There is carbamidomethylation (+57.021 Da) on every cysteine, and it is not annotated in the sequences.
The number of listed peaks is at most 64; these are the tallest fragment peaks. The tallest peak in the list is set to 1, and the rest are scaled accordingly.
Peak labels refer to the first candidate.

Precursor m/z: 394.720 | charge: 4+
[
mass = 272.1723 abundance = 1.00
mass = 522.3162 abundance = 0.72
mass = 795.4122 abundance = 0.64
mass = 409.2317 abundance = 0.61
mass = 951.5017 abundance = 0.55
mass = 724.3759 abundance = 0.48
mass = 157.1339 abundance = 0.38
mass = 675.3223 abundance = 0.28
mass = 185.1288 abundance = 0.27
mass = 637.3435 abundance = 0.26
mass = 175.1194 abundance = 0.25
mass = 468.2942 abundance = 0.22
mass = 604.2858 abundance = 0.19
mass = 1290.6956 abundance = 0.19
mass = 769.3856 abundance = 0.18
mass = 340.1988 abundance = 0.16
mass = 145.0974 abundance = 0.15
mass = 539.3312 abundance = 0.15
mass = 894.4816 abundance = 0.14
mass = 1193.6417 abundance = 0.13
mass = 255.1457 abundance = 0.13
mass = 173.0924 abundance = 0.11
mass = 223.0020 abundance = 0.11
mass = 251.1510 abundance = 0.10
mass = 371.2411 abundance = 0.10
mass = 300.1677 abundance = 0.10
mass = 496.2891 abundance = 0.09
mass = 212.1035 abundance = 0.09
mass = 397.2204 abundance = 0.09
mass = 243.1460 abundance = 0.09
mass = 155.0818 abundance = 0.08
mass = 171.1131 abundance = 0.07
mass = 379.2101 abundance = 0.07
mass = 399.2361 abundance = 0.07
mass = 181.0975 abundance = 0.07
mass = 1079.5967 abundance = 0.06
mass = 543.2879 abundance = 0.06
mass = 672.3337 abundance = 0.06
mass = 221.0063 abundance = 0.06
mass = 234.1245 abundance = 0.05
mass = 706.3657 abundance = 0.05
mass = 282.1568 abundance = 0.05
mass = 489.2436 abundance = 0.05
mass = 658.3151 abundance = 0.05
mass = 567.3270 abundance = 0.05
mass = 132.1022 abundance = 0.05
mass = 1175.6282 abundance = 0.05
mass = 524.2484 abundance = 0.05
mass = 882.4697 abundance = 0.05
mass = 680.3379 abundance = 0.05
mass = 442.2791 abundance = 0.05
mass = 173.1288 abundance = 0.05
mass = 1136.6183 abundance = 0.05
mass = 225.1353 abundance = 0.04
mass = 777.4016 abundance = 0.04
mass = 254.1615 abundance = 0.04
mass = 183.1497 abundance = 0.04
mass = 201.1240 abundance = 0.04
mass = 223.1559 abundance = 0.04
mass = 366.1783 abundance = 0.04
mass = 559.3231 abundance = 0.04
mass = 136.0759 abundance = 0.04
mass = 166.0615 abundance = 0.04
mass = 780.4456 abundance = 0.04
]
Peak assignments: 145.0974 (internal-AT-CO); 155.0818 (internal-PG); 157.1339 (a2); 171.1131 (internal-VA); 173.0924 (internal-AT); 175.1194 (y1); 185.1288 (b2); 212.1035 (internal-PGG); 223.1559 (internal-LH-CO); 243.1460 (internal-GGK); 251.1510 (internal-LH); 254.1615 (y2-H2O); 255.1457 (y2-NH3); 272.1723 (y2); 300.1677 (internal-GGKG); 340.1988 (internal-PGGK); 366.1783 (internal-DLH); 397.2204 (internal-PGGKG); 409.2317 (y3); 496.2891 (internal-PGGKGV); 522.3162 (y4); 637.3435 (y5); 706.3657 (y6-H2O); 724.3759 (y6); 777.4016 (y7-H2O); 795.4122 (y7); 894.4816 (y8); 951.5017 (y9); 1079.5967 (y10); 1136.6183 (y11); 1175.6282 (y12-H2O); 1193.6417 (y12); 1290.6956 (y13)
Putative IDs:
1. LATPGGKGVASDLHPR, probability 99%
Share of listed intensity explained: 75%
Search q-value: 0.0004
Neutral mass: 1574.851 Da
Peptide ends: one end was not made by the enzyme

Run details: Organism(s): Caenorhabditis elegans. Conditions of this sample: strain: syp-4::ha(ie29); gfp::cosa-1(meIs8); genotype: HA-tagged SYP-4, GFP-tagged COSA-1; material: meiotic nuclei from germline; time: young adult (48 hours after L1); medium: peptone-enriched nematode growth medium with E. coli OP50; treatment: bait: anti-HA antibody (SYP-4::HA); extract: anti-HA immunoprecipitation, in-gel digestion. For digestion, chymotrypsin was used.